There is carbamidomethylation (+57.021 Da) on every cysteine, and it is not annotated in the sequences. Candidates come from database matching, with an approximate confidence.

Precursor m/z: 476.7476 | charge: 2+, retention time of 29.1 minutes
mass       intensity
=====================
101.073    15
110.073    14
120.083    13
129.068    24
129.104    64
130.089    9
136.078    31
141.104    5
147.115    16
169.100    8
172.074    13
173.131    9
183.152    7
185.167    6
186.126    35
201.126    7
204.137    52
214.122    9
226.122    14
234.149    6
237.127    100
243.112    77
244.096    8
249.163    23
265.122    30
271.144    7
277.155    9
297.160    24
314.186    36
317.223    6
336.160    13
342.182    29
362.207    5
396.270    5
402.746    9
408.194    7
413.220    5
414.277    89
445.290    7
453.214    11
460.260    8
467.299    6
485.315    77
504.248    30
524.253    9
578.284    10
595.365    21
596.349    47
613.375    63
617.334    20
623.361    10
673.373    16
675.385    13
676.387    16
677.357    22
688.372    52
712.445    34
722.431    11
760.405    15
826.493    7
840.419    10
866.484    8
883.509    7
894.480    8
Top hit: TYAIGGNEK, 90%; TYALGGNEK, 10%
Leucine and isoleucine cannot be told apart here.
Monoisotopic mass: 951.4662 Da; Precursor mass error: +15.2 ppm; Matched intensity: 29%
Explained peaks under the best match: y1 147.115, y5 504.248, y6 617.334, y7 688.372, b2 265.122, b3 336.160, y1-H2O 129.104, y1-NH3 130.089, a2 237.127, internal-IGGN 342.182, Imm-Y 136.078
Apparently also in the isolation window: IYVTDTNK, 2+, precursor 477.26. Ions: y3 362.207, y5 578.284, y6 677.357, y7 840.419

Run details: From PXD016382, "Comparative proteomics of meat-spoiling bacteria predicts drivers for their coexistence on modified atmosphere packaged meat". Sample details: material: bacterial cells; medium: meat simulation medium; time: exponential growth phase. Digestion enzyme: trypsin. Run on Q Exactive HF-X, fragmented with HCD.